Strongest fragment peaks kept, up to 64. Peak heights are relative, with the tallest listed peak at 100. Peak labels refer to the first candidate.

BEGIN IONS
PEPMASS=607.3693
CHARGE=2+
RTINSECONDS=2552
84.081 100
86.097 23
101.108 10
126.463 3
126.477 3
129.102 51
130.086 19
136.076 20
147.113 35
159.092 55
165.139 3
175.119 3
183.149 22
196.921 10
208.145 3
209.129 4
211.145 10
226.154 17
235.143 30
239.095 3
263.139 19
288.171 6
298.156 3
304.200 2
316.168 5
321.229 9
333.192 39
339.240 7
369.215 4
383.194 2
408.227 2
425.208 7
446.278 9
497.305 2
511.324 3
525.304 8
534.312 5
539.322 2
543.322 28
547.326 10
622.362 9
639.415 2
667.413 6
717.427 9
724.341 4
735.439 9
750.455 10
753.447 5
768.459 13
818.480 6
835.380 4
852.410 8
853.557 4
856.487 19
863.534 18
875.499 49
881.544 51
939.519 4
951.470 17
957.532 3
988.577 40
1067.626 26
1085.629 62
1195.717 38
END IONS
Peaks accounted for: y1 +K at 147.113, y2 +W at 333.192, y3 +L at 446.278, y4 +T at 547.326, y6 +GI at 717.427, y7 +T at 818.480, y8 +G at 875.499, y9 +L at 988.577, y10 +P at 1085.629, y10²⁺ at 543.322, b2 +KP at 226.154, b3 +L at 339.240, b5 +GT at 497.305, b7 +GI at 667.413, b8 +T at 768.459, b9 +L at 881.544, b10 +W at 1067.626, b10²⁺ at 534.312, y1-H2O at 129.102, y1-NH3 at 130.086, y2-NH3 at 316.168, b2-H2O at 208.145, b2-NH3 at 209.129, b3-H2O at 321.229, b8-H2O at 750.455, b9-H2O at 863.534, b10-H2O²⁺ at 525.304, a1 at 101.108, a7 at 639.415, PL-CO internal at 183.149, PL internal at 211.145, PLGT internal at 369.215, PLGTGI internal at 539.322, imm(K-NH3) at 84.081, imm(L/I) at 86.097, imm(W) at 159.092
Best hit: KPLGTGITLWK
Match confidence: very high
Intensity explained: 76%; Cleavages seen: 9 of 10; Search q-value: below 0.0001; Protein match: Extracellular serine-rich protein (SMACR_08770, A0A8S8ZLK9); Position in protein: 351-361; Species: Sordaria macrospora; Precursor neutral mass: 1212.724 Da; Order not shown by the fragments: G6-I7

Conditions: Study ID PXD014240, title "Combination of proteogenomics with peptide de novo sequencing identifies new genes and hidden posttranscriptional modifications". The sample was sourced from Sordaria macrospora. Recorded for this sample: strain: R19027 (wild type); genotype: wild type; genome: PRJNA391581; material: mycelium; time: 7 days; medium: BMM liquid medium; method: trypsin digestion, pH 8. The peptides result from digestion with trypsin.